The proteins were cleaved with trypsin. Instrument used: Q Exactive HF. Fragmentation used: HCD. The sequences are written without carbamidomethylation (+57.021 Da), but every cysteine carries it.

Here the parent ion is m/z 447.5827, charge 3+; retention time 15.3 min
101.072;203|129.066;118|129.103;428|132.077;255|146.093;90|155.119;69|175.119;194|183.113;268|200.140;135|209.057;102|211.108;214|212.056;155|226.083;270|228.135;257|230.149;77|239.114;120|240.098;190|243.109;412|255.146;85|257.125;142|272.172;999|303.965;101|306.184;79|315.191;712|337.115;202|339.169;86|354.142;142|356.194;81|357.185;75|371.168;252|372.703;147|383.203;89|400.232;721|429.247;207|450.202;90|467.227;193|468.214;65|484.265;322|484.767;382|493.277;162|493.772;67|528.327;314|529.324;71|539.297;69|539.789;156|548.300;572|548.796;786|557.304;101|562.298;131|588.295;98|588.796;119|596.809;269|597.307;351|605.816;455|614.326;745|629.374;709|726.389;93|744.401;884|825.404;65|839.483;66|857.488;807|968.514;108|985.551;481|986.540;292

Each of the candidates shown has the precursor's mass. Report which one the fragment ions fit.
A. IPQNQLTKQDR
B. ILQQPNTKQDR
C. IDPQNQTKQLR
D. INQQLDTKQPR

Option: D; peptide: INQQLDTKQPR.

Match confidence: very strong, 99%
Peak identities:
- 101.07: Imm-Q
- 175.12: y1
- 200.14: a2
- 211.11: b2-17
- 228.14: b2
- 230.15: int(TK)
- 243.11: int(NQ)
- 255.15: y2-17
- 257.13: int(QQ)
- 272.17: y2
- 306.18: y5-18^2
- 315.19: y5^2
- 339.17: b3-17
- 356.19: b3
- 371.17: int(NQQ)
- 372.70: y6^2
- 383.20: y3-17
- 400.23: y3
- 429.25: y7^2
- 467.23: b4-17
- 484.77: y8-17^2
- 493.28: y8^2
- 528.33: y4
- 548.30: y9-18^2
- 548.80: y9-17^2
- 557.30: y9^2
- 605.82: y10-17^2
- 614.33: y10^2
- 629.37: y5
- 726.39: y6-18
- 744.40: y6
- 839.48: y7-18
- 857.49: y7
- 968.51: y8-17
- 985.55: y8